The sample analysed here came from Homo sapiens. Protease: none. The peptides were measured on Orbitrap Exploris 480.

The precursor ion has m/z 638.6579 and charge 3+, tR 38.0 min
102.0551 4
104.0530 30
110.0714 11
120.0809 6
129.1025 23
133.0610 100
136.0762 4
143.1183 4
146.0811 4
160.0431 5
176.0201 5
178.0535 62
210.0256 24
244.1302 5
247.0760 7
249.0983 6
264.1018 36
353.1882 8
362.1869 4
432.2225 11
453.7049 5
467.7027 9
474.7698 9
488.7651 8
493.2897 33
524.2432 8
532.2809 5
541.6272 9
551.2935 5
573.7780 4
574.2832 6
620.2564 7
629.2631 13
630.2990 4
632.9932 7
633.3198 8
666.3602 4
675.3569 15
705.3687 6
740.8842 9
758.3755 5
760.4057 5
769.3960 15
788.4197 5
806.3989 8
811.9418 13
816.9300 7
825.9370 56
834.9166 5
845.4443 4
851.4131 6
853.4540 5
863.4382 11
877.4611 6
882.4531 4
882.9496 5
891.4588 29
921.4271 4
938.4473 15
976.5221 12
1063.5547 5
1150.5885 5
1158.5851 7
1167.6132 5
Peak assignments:
y1: 133.0610
y2: 264.1018
y8: 851.4131
y9: 938.4473
b4: 493.2897
b6: 705.3687
b6++: 353.1882
b8: 863.4382
b8++: 432.2225
b9: 976.5221
b9++: 488.7651
b10: 1063.5547
b10++: 532.2809
b11: 1150.5885
b13++: 675.3569
b14++: 740.8842
b15++: 769.3960
b16++: 825.9370
b17++: 891.4588
y2-NH3: 247.0760
y9-NH3: 921.4271
b2-H2O++: 120.0809
b13-H2O++: 666.3602
b16-H2O++: 816.9300
b17-H2O++: 882.4531
b17-NH3++: 882.9496
imm M: 104.0530
imm H: 110.0714
Ranking: {"KQVHPDTGISSKAMGIMN": "confident"}
Modified residues: none | Formula: C80H136N24O26S2 | Calculated mass: 1912.9499 Da | Precursor mass error: +1.0 ppm | Bond coverage: 11 of 17 | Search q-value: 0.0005